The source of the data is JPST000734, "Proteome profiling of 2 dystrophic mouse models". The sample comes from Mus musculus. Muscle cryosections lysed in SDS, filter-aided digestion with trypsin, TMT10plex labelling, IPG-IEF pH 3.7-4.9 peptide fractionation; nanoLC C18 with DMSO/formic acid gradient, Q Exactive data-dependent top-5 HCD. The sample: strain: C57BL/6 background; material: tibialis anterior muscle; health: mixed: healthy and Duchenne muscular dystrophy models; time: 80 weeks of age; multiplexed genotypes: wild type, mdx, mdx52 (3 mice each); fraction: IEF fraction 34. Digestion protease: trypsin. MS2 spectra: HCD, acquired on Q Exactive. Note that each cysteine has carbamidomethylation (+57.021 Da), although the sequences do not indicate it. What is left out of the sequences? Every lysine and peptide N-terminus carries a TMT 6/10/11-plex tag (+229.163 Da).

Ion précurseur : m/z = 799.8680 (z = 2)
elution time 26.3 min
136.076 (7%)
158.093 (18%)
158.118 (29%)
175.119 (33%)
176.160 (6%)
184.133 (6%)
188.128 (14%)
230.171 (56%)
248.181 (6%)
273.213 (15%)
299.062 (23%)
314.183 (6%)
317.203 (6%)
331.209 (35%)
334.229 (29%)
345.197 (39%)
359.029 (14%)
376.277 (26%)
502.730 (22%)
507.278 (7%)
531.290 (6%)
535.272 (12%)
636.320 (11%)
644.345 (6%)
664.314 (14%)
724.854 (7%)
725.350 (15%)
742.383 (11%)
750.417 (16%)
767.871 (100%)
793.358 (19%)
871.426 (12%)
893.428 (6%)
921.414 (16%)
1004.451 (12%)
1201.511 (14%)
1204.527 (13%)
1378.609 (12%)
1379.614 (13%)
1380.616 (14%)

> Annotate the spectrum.
y1-NH3 (158.093) | y1 (175.119) | tag ion (230.171) | y3-NH3 (314.183) | b1 (317.203) | y3 (331.209) | a2 (507.278) | y5 (531.290) | b2 (535.272) | a3 (636.320) | b3 (664.314) | y7-CH4SO (742.383) | p-CH4SO²⁺ (767.871) | b4 (793.358) | y8-CH4SO (871.426) | b5 (921.414) | b6-CH4SO (1004.451) | b8-CH4SO (1204.527)

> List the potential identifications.
SW[Dioxidation]EEQM[Oxidation]AEVGR 90%

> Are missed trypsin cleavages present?
No missed sites.

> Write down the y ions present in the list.
y1, y3 and y5.